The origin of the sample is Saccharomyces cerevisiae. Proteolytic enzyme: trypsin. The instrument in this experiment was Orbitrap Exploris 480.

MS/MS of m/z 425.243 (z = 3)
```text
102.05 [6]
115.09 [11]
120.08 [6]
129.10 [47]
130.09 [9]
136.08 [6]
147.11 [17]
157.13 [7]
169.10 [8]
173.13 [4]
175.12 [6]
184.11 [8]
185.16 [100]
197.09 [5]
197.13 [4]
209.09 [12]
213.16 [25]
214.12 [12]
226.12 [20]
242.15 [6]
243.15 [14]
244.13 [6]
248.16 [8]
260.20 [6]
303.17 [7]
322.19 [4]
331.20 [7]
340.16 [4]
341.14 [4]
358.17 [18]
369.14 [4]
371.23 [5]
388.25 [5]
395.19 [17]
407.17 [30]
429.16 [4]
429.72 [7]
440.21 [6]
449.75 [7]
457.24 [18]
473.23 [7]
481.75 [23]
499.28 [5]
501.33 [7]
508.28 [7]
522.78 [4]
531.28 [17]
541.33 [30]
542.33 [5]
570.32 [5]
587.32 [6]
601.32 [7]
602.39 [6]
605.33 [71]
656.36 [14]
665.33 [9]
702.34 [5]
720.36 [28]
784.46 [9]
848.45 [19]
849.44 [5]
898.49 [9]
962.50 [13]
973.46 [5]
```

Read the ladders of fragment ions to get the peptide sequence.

The neutral mass is 1272.707 Da for the 3+ precursor at m/z 425.243.

y series (read from the C-terminus; start 19.018, water plus a proton):
y1 147.11: +128.09 = K
y2 248.16: +101.05 = T
y3 395.19: +147.03 = M(+15.99)
y4 508.28: +113.09 = L/I
y5 605.33: +97.05 = P
y6 720.36: +115.03 = D
y7 848.45: +128.09 = K
y8 962.50: +114.05 = N
Spacing between the final y ion and MH+: 311.21 = an unresolved gap

Combined: [gap 311.21]NKDPLM[Oxidation]TK. These steps give only the mass of each gap. Mass does not tell L from I, so L stands for either.

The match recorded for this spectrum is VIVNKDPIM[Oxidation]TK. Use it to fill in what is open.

- VIV: calculated 311.221, observed 311.21
Total: 1272.711 Da calculated, 1272.707 Da from the precursor.

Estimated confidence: 99%
Assignments:
129.10  y1-H2O+
130.09  y1-NH3+
147.11  y1+
185.16  a2+
213.16  b2+
214.12  int VN
243.15  int NK
244.13  int KD
248.16  y2+
303.17  y5++
331.20  y3-CH4SO+
358.17  int NKD
395.19  y3+
449.75  y8-CH4SO++
457.24  int VNKD
473.23  y8-NH3++
481.75  y8++
499.28  y9-CH4SO++
508.28  y4+
522.78  y9-NH3++
531.28  y9++
541.33  y5-CH4SO+
587.32  y5-H2O+
605.33  y5+
656.36  y6-CH4SO+
702.34  y6-H2O+
720.36  y6+
784.46  y7-CH4SO+
848.45  y7+
898.49  y8-CH4SO+
962.50  y8+